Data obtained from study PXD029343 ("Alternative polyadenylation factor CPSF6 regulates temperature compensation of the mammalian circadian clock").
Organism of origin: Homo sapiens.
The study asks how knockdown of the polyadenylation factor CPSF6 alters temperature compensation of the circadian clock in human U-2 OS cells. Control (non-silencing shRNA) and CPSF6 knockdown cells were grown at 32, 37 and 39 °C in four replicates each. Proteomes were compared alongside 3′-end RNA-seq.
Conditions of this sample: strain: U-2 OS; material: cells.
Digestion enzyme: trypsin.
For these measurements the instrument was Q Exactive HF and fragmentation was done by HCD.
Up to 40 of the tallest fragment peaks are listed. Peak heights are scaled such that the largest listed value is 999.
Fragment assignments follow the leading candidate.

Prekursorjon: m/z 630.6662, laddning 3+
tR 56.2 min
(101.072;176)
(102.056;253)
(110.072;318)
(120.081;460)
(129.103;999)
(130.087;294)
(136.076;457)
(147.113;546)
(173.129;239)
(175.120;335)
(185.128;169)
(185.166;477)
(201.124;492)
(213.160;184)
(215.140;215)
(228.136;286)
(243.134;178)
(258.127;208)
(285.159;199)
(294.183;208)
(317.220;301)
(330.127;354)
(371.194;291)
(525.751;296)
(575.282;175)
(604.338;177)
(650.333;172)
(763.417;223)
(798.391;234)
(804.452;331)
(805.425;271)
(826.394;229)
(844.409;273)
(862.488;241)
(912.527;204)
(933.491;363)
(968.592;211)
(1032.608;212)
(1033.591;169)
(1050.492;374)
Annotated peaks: y1 +K (147.113) | y5 (604.338) | y7 +SL (804.452) | y8 +E (933.491) | b8 (844.409) | y1-H2O (129.103) | y1-NH3 (130.087) | b8-H2O (826.394) | imm(E) (102.056)
First choice: KVDDDLGTIESLEEAKK [90%]
Molecular formula: C80H136N20O32; Calculated mass: 1888.9630 Da; Share of listed intensity explained: 29%; Bond coverage: 5 of 16; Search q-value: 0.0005; Species: Homo sapiens; Neutral mass: 1888.977 Da